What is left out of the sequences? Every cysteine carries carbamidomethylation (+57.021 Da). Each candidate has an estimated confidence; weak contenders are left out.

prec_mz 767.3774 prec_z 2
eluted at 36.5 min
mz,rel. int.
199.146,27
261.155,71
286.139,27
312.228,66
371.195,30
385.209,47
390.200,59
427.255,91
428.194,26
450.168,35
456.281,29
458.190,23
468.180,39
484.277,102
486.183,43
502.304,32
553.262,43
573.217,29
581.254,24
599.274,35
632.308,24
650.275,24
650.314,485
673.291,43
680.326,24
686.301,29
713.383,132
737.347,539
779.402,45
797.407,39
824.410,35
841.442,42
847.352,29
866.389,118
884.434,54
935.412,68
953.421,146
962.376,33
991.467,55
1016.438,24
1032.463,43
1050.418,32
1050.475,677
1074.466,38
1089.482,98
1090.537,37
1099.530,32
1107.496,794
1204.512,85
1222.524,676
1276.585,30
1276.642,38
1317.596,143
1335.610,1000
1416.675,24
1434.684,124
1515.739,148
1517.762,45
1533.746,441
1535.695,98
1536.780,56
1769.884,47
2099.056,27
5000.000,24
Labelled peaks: 261.155 y3 | 390.200 y4 | 553.262 y5 | 650.314 y6 | 737.347 y7 | 866.389 y8 | 953.421 y9 | 1050.475 y10 | 1107.496 y11 | 1222.524 y12 | 1335.610 y13 | 1434.684 y14 | 199.146 b2 | 312.228 b3 | 427.255 b4 | 484.277 b5 | 797.407 b8 | 884.434 b9 | 632.308 y6-H2O | 935.412 y9-H2O | 1032.463 y10-H2O | 1089.482 y11-H2O | 1204.512 y12-H2O | 1317.596 y13-H2O | 1416.675 y14-H2O | 779.402 b8-H2O | 456.281 a5 | 1533.746 parent | 286.139 IDG internal | 385.209 VIDG internal
Sequences that fit:
1) VVIDGPSESPYEGGK	0.99
Chemical formula: C67H104N16O25
Theoretical neutral mass: 1532.7359 Da
Explained intensity: 81%
Neutral mass: 1532.740 Da
Order taken from the database: G13-K15

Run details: Sample: Adineta vaga. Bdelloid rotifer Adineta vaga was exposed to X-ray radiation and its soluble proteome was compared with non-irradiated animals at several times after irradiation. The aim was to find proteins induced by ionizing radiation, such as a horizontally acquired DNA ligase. Sample details: material: whole animal soluble protein extract. Enzyme used for proteolysis: trypsin. The instrument was timsTOF Pro.